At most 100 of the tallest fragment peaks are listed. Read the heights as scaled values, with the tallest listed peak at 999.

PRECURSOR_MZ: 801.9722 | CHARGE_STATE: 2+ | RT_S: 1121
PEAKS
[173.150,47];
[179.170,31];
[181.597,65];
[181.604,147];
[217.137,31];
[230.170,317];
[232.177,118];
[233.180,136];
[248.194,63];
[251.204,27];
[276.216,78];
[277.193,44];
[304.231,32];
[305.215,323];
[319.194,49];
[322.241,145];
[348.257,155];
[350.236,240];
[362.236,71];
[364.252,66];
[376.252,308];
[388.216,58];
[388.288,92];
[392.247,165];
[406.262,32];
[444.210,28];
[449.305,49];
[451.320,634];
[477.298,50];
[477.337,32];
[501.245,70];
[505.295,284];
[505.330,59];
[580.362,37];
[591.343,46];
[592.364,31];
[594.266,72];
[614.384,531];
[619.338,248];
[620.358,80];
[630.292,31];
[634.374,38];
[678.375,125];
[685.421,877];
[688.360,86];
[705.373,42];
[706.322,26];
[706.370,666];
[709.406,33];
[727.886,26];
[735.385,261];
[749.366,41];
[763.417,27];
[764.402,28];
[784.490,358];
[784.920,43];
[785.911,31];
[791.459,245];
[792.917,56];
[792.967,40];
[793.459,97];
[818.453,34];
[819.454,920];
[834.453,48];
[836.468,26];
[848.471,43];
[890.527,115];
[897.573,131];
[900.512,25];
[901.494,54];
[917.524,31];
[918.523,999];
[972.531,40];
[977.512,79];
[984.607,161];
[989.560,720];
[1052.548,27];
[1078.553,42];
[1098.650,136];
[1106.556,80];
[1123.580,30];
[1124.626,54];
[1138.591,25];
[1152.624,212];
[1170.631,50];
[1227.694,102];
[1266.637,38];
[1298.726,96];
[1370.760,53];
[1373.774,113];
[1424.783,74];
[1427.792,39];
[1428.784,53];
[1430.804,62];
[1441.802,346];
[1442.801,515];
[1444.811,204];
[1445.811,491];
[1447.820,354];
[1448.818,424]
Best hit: (+304.21)-AENSLVAYK(+304.21) - very high
Mods: a TMTpro tag on the N-terminus and a TMTpro tag on K9
Chemical formula: C60[13C]14H121N13[15N]4O21
Calculated mass: 1601.9274 Da
Error: +1.5 ppm
Share of listed intensity explained: 57%
Bonds covered: 8 of 8
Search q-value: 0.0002
Taxon: Mus musculus
Neutral mass: 1601.930 Da
Stretches of unproven order: none
Fragment ions:
mz,ion
305.215,intact tag
348.257,a1
376.252,b1
444.210,ENSL internal
451.320,y1
477.298,a2
505.295,b2
591.343,a3
614.384,y2
619.338,b3
678.375,a4
685.421,y3
688.360,b4-18
706.370,b4
784.490,y4
791.459,a5
792.967,p-18^2
793.459,p-17^2
819.454,b5
890.527,a6
897.573,y5
900.512,b6-18
901.494,b6-17
918.523,b6
972.531,b7-17
984.607,y6
989.560,b7
1098.650,y7
1124.626,a8
1152.624,b8
1227.694,y8

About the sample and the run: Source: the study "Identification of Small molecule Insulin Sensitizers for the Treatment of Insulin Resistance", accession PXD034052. The specimen is from Mus musculus. Reduction, alkylation, SP3 cleanup, trypsin/Lys-C digestion, TMTpro-16plex labelling, pooling, basic pH reverse-phase fractionation (24 fractions, 12 analysed), stage-tip desalting, LC-MS/MS on Orbitrap Eclipse. The sample: multiplex: pooled TMTpro-16plex channels of mixed experimental conditions. For digestion, trypsin was used. These are HCD spectra acquired on Orbitrap Eclipse.